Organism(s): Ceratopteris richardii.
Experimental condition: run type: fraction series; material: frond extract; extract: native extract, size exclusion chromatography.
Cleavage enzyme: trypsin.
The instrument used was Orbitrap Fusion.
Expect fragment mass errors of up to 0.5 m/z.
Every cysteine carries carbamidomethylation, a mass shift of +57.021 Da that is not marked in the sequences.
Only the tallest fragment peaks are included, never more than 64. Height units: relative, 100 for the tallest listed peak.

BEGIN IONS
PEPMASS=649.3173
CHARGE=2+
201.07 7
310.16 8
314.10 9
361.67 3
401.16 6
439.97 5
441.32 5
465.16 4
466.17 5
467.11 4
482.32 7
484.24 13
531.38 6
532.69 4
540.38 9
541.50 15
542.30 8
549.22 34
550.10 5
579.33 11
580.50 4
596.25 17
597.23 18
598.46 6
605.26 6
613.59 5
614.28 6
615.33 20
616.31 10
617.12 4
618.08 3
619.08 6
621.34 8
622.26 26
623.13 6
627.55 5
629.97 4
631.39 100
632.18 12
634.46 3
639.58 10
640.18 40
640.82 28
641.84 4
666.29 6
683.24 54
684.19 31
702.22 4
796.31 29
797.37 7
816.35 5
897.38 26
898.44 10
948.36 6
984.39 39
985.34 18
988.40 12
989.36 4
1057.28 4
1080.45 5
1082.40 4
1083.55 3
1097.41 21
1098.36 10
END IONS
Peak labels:
310.16 y2 +YK
482.32 y4 +GD
596.25 y5 +N
683.24 y6 +S
796.31 y7 +L
897.38 y8 +T
984.39 y9 +S
1097.41 y10 +L
549.22 y10 2+
201.07 b2 +AE
314.10 b3 +L
401.16 b4 +S
615.33 b6 +TL
702.22 b7 +S
816.35 b8 +N
988.40 b10 +GD
465.16 y4-NH3
666.29 y6-NH3
1080.45 y10-NH3
540.38 y10-H2O 2+
484.24 b5-H2O
597.23 b6-H2O
640.18 parent-H2O 2+
616.31 b6 M+1
684.19 y6 M+1
797.37 y7 M+1
898.44 y8 M+1
985.34 y9 M+1
989.36 b10 M+1
1098.36 y10 M+1
Peptide: AELSTLSNGDYK
Estimated confidence: 99%
Modified residues: none
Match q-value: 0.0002
From protein: Nudix hydrolase domain-containing protein (KP509_02G060800, A0A8T2VHT5)
Position in protein: 233-244
Measured neutral mass: 1296.620 Da
Order not shown by the fragments: A1-E2, G9-D10, Y11-K12